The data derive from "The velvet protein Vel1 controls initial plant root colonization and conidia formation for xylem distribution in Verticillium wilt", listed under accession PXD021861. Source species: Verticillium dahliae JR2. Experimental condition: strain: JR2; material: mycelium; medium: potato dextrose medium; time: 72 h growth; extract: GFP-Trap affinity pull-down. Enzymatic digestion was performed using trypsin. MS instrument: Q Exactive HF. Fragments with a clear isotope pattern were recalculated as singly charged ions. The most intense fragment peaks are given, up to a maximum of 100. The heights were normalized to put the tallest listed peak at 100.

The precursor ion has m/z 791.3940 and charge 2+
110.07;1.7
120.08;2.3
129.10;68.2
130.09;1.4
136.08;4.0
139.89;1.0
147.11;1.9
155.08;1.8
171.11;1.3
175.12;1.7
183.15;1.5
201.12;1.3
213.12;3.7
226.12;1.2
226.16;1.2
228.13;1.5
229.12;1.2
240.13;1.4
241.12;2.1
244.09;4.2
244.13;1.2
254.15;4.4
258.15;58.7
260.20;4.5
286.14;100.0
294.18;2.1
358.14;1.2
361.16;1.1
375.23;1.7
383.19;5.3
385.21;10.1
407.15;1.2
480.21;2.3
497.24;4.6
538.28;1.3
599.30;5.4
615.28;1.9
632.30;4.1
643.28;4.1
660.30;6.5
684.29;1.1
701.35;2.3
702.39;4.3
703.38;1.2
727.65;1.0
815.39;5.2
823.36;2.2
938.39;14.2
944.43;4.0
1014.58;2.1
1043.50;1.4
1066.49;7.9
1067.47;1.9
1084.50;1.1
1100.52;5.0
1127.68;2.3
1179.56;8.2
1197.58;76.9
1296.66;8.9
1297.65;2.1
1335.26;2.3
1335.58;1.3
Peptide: none found